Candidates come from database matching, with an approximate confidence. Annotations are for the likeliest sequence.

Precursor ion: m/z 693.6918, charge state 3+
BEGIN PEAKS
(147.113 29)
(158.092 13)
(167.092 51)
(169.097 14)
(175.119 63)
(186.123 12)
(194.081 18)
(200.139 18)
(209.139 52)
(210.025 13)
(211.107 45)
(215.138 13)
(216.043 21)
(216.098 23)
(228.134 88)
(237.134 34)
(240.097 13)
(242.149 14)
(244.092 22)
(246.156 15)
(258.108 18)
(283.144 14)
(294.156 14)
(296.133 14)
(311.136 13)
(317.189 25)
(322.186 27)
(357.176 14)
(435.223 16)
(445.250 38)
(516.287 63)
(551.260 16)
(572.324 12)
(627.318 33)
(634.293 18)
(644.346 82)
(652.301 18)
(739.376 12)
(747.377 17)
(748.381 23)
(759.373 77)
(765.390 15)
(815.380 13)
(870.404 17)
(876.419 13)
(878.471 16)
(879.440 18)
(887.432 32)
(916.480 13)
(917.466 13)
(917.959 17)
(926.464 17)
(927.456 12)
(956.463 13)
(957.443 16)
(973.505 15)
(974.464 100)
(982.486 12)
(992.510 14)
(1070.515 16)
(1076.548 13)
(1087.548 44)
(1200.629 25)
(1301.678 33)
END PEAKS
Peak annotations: y1 at 175.119, y2 at 246.156, y3 at 317.189, y4 at 445.250, y5 at 516.287, y6 at 644.346, y7 at 759.373, y8 at 887.432, y9 at 974.464, y10 at 1087.548, y11 at 1200.629, y12 at 1301.678, y13++ at 748.381, y16++ at 926.464, b2 at 228.134, b3 at 357.176, b8 at 992.510, y1-NH3 at 158.092, y6-NH3 at 627.318, y8-NH3 at 870.404, y9-NH3 at 957.443, y10-NH3 at 1070.515, y13-H2O++ at 739.376, y16-NH3++ at 917.959, b2-NH3 at 211.107, a2 at 200.139, TL internal at 215.138, SQ internal at 216.098, QE-H2O internal at 240.097, QD internal at 244.092, QE internal at 258.108, VH[Carbamidomethyl] internal at 294.156, H[Carbamidomethyl]T internal at 296.133, EQVH[Carbamidomethyl] internal at 551.260
What it could be:
1) VQEQVH[Carbamidomethyl]TLLSQDQAQAAR [90%]
Calculated monoisotopic mass: 2078.0505 Da; Cleavages seen: 15 of 17; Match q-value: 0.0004; Species: Homo sapiens; Measured neutral mass: 2078.054 Da; Residues the ladder does not order: V1-Q2, Q4-V5

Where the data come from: Sample: Homo sapiens. Sample details: run type: fraction series; strain: 143B osteosarcoma-derived cybrid; genotype: lacking mitochondrial MT-CO2 (Cox2); extract: blue-native gel slice, in-gel tryptic digest; fraction: 30. Digestion enzyme: trypsin. Instrument: Q Exactive (fragmentation by HCD).